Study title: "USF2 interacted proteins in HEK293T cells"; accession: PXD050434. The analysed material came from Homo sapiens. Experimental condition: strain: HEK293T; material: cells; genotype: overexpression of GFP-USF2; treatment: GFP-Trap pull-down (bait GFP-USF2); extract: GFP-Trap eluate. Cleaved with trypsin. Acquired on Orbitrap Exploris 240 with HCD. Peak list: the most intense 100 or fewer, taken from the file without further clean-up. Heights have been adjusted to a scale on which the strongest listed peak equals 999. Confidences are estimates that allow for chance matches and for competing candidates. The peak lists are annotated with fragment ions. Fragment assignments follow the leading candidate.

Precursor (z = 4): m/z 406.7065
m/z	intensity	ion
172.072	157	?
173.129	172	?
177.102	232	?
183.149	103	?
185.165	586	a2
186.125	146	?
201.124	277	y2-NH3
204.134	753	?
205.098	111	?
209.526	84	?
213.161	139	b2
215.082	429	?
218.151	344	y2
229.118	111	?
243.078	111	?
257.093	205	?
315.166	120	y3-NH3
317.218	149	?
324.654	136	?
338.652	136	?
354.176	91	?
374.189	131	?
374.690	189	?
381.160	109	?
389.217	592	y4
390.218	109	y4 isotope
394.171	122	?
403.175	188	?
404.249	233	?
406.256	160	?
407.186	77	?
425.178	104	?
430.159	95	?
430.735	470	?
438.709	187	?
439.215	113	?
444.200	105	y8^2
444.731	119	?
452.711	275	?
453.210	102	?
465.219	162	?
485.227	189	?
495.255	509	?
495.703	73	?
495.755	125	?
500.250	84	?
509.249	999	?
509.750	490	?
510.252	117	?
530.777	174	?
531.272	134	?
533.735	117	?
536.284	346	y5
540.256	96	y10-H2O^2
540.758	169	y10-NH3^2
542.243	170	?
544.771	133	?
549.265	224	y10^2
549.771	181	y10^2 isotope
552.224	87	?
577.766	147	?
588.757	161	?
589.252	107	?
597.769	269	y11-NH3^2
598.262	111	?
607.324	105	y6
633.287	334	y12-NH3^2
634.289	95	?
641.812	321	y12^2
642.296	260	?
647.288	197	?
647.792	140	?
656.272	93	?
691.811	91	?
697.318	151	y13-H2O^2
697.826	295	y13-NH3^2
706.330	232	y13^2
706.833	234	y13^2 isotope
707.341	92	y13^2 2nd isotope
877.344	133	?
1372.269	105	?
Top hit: IVEANPLLEAFGNAK with a calcium ion in place of two protons (+37.947 Da); the site is not settled
Probability: 90%
From protein: Unconventional myosin-VI (MYO6, Q9UM54)
Position in protein: 182-196
Observed mass: 1622.797 Da